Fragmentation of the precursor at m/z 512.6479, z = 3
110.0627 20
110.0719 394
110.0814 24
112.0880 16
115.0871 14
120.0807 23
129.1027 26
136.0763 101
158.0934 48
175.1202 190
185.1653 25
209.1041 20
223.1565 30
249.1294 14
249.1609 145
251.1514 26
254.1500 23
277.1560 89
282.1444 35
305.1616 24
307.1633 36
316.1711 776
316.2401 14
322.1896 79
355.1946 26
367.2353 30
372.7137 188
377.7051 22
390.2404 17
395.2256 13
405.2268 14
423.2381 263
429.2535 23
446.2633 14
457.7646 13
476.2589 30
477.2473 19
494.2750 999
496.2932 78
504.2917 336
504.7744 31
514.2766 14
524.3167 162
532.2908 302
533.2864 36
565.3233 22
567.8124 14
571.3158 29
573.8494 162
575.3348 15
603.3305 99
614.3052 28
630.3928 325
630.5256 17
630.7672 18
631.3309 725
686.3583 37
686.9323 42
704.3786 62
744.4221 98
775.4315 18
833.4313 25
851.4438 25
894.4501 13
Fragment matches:
ion	m/z
immonium H	110.07
immonium R-NH3	112.09
immonium Y	136.08
y1-NH3	158.09
y1	175.12
a2	249.16
b2	277.16
b3	390.24
y8(2+)	446.26
y10(2+)	524.32
y5	565.32
y11(2+)	573.85
y12(2+)	630.39
y13(2+)	686.93
y7-NH3	775.43
Top candidate: YIIVGVVARPHGVR (99%)
Molecular formula: C71H118N22O16; Backbone bonds with an ion: 7 of 13

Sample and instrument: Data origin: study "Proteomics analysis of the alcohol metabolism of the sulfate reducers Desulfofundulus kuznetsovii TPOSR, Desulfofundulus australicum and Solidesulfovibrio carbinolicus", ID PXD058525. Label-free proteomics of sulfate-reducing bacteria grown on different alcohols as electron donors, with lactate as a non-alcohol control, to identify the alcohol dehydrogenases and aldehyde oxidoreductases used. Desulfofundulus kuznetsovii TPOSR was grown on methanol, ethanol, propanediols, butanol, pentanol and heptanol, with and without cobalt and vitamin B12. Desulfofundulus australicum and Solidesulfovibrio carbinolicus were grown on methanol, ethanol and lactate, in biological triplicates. Enzyme used for proteolysis: trypsin. Which instrument and fragmentation? Orbitrap Exploris 480 and HCD.